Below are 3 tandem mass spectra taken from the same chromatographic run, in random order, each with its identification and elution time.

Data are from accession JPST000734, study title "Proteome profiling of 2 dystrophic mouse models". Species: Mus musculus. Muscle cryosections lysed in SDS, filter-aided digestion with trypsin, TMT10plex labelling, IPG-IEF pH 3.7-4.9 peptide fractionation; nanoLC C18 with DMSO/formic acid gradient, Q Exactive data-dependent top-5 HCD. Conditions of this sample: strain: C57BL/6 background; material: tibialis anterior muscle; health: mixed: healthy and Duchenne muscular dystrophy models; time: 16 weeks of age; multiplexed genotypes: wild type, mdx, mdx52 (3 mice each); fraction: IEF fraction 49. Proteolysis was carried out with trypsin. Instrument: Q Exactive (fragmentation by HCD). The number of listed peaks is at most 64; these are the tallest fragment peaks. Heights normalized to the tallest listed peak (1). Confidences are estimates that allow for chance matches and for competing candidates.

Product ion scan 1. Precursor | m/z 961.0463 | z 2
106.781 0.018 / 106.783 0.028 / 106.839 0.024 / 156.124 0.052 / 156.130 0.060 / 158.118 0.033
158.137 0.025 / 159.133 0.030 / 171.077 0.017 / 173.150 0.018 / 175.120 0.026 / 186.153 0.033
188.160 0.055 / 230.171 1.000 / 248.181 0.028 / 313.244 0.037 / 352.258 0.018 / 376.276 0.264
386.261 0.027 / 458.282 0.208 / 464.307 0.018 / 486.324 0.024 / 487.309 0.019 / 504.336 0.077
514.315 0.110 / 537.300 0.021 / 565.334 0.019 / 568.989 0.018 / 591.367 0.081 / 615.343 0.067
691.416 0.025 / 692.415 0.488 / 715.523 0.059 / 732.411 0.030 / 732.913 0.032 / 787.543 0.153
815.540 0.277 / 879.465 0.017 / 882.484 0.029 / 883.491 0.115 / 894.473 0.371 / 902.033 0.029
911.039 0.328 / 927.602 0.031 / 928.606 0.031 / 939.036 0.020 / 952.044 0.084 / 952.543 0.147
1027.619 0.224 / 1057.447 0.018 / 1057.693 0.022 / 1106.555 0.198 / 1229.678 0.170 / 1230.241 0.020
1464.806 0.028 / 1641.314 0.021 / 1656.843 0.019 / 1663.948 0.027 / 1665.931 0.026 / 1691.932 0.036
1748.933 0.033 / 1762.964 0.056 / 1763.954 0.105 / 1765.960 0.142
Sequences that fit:
1. (+229.16)-K(+100.02)K(+229.16)PDSDTSQK(+229.16): fairly high
Explained peaks:
106.781 0.018 <?> / 106.783 0.028 <?> / 106.839 0.024 <?> / 156.124 0.052 <?> / 156.130 0.060 <?> / 158.118 0.033 <?>
158.137 0.025 <?> / 159.133 0.030 <?> / 171.077 0.017 <?> / 173.150 0.018 <?> / 175.120 0.026 <?> / 186.153 0.033 <?>
188.160 0.055 <?> / 230.171 1.000 <tag ion> / 248.181 0.028 <?> / 313.244 0.037 <?> / 352.258 0.018 <?> / 376.276 0.264 <y1>
386.261 0.027 <?> / 458.282 0.208 <b1> / 464.307 0.018 <?> / 486.324 0.024 <y2-H2O> / 487.309 0.019 <y2-NH3> / 504.336 0.077 <y2>
514.315 0.110 <?> / 537.300 0.021 <?> / 565.334 0.019 <?> / 568.989 0.018 <?> / 591.367 0.081 <y3> / 615.343 0.067 <b6(2+)>
691.416 0.025 <?> / 692.415 0.488 <y4> / 715.523 0.059 <?> / 732.411 0.030 <y9(2+)> / 732.913 0.032 <y9(2+)+i> / 787.543 0.153 <a2>
815.540 0.277 <b2> / 879.465 0.017 <?> / 882.484 0.029 <?> / 883.491 0.115 <?> / 894.473 0.371 <y6> / 902.033 0.029 <?>
911.039 0.328 <?> / 927.602 0.031 <?> / 928.606 0.031 <?> / 939.036 0.020 <?> / 952.044 0.084 <parent-H2O(2+)> / 952.543 0.147 <parent-H2O(2+)+i>
1027.619 0.224 <b4> / 1057.447 0.018 <?> / 1057.693 0.022 <?> / 1106.555 0.198 <y8> / 1229.678 0.170 <b6> / 1230.241 0.020 <?>
1464.806 0.028 <?> / 1641.314 0.021 <?> / 1656.843 0.019 <?> / 1663.948 0.027 <?> / 1665.931 0.026 <?> / 1691.932 0.036 <?>
1748.933 0.033 <?> / 1762.964 0.056 <?> / 1763.954 0.105 <?> / 1765.960 0.142 <?>
Recorded at 20.9 min

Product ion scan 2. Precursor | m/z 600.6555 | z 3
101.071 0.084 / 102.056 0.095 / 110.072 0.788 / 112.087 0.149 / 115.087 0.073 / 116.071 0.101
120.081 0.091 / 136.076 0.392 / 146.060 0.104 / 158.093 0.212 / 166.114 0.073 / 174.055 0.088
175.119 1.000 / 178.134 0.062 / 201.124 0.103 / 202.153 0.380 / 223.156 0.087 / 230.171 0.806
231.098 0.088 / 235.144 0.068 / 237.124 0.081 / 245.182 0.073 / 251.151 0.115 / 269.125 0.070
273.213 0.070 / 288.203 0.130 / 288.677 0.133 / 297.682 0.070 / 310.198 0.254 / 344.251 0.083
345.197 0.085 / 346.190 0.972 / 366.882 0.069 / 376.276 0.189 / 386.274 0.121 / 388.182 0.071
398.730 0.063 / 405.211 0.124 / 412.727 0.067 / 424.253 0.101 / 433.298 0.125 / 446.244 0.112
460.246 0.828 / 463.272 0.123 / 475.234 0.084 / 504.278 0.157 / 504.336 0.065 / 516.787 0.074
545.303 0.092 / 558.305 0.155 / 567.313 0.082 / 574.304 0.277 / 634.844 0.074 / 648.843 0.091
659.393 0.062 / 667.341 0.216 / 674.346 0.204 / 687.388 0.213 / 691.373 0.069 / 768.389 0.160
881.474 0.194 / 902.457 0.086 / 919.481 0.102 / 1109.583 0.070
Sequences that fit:
1. (+229.16)-RW(+3.99)DLDLTYVTER: fairly high
Explained peaks:
101.071 0.084 <?> / 102.056 0.095 <imm E> / 110.072 0.788 <?> / 112.087 0.149 <imm R-NH3> / 115.087 0.073 <?> / 116.071 0.101 <?>
120.081 0.091 <?> / 136.076 0.392 <imm Y> / 146.060 0.104 <?> / 158.093 0.212 <y1-NH3> / 166.114 0.073 <?> / 174.055 0.088 <?>
175.119 1.000 <y1> / 178.134 0.062 <?> / 201.124 0.103 <int(VT)> / 202.153 0.380 <?> / 223.156 0.087 <?> / 230.171 0.806 <tag ion>
231.098 0.088 <int(TE)> / 235.144 0.068 <?> / 237.124 0.081 <?> / 245.182 0.073 <?> / 251.151 0.115 <?> / 269.125 0.070 <?>
273.213 0.070 <?> / 288.203 0.130 <?> / 288.677 0.133 <b2(2+)> / 297.682 0.070 <?> / 310.198 0.254 <?> / 344.251 0.083 <?>
345.197 0.085 <?> / 346.190 0.972 <b3(2+)> / 366.882 0.069 <?> / 376.276 0.189 <?> / 386.274 0.121 <b1> / 388.182 0.071 <y3-NH3>
398.730 0.063 <?> / 405.211 0.124 <y3> / 412.727 0.067 <?> / 424.253 0.101 <?> / 433.298 0.125 <?> / 446.244 0.112 <?>
460.246 0.828 <b5(2+)> / 463.272 0.123 <?> / 475.234 0.084 <?> / 504.278 0.157 <y4> / 504.336 0.065 <?> / 516.787 0.074 <b6(2+)>
545.303 0.092 <?> / 558.305 0.155 <b7-H2O(2+)> / 567.313 0.082 <b7(2+)> / 574.304 0.277 <?> / 634.844 0.074 <?> / 648.843 0.091 <b8(2+)>
659.393 0.062 <?> / 667.341 0.216 <y5> / 674.346 0.204 <b3-NH3> / 687.388 0.213 <?> / 691.373 0.069 <b3> / 768.389 0.160 <y6>
881.474 0.194 <y7> / 902.457 0.086 <b5-NH3> / 919.481 0.102 <b5> / 1109.583 0.070 <y9>
Recorded at 47.9 min

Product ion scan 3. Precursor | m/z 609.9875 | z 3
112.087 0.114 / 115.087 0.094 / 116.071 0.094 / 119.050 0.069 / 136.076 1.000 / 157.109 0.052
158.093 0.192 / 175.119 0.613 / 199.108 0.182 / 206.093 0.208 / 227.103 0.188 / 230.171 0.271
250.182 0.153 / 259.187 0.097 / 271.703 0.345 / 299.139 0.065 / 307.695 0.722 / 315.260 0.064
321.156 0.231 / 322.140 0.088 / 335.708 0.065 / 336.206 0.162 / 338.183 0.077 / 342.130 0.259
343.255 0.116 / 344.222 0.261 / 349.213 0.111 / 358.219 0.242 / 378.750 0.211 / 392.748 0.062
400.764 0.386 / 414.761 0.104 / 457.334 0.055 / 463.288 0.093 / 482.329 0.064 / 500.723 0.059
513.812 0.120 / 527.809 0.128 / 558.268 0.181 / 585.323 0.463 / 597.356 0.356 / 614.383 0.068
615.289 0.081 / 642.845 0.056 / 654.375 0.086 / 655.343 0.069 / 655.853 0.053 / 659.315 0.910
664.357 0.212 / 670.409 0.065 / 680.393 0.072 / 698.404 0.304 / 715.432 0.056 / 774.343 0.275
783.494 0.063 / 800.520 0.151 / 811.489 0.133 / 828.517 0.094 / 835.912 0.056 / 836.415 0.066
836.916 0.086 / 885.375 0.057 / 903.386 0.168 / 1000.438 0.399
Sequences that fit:
1. (+229.16)-IRDTLPEDTGYYR: high
Explained peaks:
112.087 0.114 <imm R-NH3> / 115.087 0.094 <?> / 116.071 0.094 <?> / 119.050 0.069 <?> / 136.076 1.000 <imm Y> / 157.109 0.052 <y1-H2O>
158.093 0.192 <y1-NH3> / 175.119 0.613 <y1> / 199.108 0.182 <int(PE-CO)> / 206.093 0.208 <?> / 227.103 0.188 <int(PE)> / 230.171 0.271 <tag ion>
250.182 0.153 <b2(2+)> / 259.187 0.097 <?> / 271.703 0.345 <?> / 299.139 0.065 <?> / 307.695 0.722 <b3(2+)> / 315.260 0.064 <a1>
321.156 0.231 <y2-NH3> / 322.140 0.088 <int(TGY)> / 335.708 0.065 <?> / 336.206 0.162 <?> / 338.183 0.077 <y2> / 342.130 0.259 <int(PED)>
343.255 0.116 <b1> / 344.222 0.261 <?> / 349.213 0.111 <b4-H2O(2+)> / 358.219 0.242 <b4(2+)> / 378.750 0.211 <?> / 392.748 0.062 <?>
400.764 0.386 <?> / 414.761 0.104 <b5(2+)> / 457.334 0.055 <?> / 463.288 0.093 <b6(2+)> / 482.329 0.064 <b2-NH3> / 500.723 0.059 <y8(2+)>
513.812 0.120 <?> / 527.809 0.128 <b7(2+)> / 558.268 0.181 <y4> / 585.323 0.463 <b8(2+)> / 597.356 0.356 <b3-NH3> / 614.383 0.068 <b3>
615.289 0.081 <?> / 642.845 0.056 <?> / 654.375 0.086 <?> / 655.343 0.069 <?> / 655.853 0.053 <?> / 659.315 0.910 <y5>
664.357 0.212 <b10(2+)> / 670.409 0.065 <?> / 680.393 0.072 <?> / 698.404 0.304 <b4-NH3> / 715.432 0.056 <b4> / 774.343 0.275 <y6>
783.494 0.063 <?> / 800.520 0.151 <a5> / 811.489 0.133 <b5-NH3> / 828.517 0.094 <b5> / 835.912 0.056 <?> / 836.415 0.066 <?>
836.916 0.086 <?> / 885.375 0.057 <y7-H2O> / 903.386 0.168 <y7> / 1000.438 0.399 <y8>
Recorded at 36.7 min